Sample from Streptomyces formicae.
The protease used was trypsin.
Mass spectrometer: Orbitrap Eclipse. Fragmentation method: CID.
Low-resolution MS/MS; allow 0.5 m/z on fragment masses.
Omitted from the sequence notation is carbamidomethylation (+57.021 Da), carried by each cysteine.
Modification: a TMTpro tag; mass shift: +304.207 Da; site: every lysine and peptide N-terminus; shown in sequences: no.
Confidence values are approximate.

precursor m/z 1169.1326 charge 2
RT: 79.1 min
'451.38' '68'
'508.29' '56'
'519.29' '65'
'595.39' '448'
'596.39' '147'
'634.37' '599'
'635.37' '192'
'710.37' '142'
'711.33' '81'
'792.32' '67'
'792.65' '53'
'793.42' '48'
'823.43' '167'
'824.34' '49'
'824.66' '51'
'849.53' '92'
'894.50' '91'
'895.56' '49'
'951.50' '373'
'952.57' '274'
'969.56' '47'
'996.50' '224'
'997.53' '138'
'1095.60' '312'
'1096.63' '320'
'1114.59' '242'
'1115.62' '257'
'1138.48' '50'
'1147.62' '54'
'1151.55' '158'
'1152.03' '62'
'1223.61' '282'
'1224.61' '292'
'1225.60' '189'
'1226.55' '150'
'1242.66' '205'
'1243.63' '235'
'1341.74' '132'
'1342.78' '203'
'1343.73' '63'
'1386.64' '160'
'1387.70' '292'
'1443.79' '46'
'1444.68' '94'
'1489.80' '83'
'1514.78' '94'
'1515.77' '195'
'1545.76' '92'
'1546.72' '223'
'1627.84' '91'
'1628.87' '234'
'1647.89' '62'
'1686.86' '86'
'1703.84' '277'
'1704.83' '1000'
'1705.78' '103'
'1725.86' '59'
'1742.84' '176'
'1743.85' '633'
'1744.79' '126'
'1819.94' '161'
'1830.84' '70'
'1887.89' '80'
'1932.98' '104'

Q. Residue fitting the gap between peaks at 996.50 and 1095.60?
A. Gap 99.10: valine (V), residue mass 99.07.

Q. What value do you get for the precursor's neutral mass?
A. First m/z − 1.00728, then × 2: 2336.251 Da.

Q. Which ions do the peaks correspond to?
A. 451.38 y1 | 508.29 y2 | 519.29 b2 | 595.39 y3 | 596.39 y3 M+1 | 634.37 b3 | 635.37 b3 M+1 | 710.37 y4 | 711.33 y4 M+1 | 792.32 b5 | 823.43 y5 | 824.34 y5 M+1 | 849.53 b6 | 894.50 y6 | 895.56 y6 M+1 | 951.50 y7 | 952.57 y7 M+1 | 996.50 b7 | 997.53 b7 M+1 | 1095.60 b8 | 1114.59 y8 | 1223.61 b9 | 1224.61 y9-H2O | 1242.66 y9 | 1341.74 y10 | 1386.64 b10 | 1443.79 b11 | 1514.78 b12 | 1545.76 y12 | 1627.84 b13 | 1628.87 y13-H2O | 1686.86 y14-NH3 | 1703.84 y14 | 1725.86 b14-NH3 | 1742.84 b14

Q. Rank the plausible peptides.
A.
- TLDGTGFVQYGALDSGK, secure, 99%

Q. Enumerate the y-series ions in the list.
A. y1, y2, y3, y4, y5, y6, y7, y8, y9, y10, y12 and y14.

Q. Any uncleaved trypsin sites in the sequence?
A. No, none.

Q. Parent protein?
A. Cholesterol esterase (KY5_5546, A0A291QGF0), residues 54 to 70.

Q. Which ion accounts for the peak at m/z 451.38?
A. The annotation at m/z 451.38 is y1, which stands for the last residue (K), charge 1+.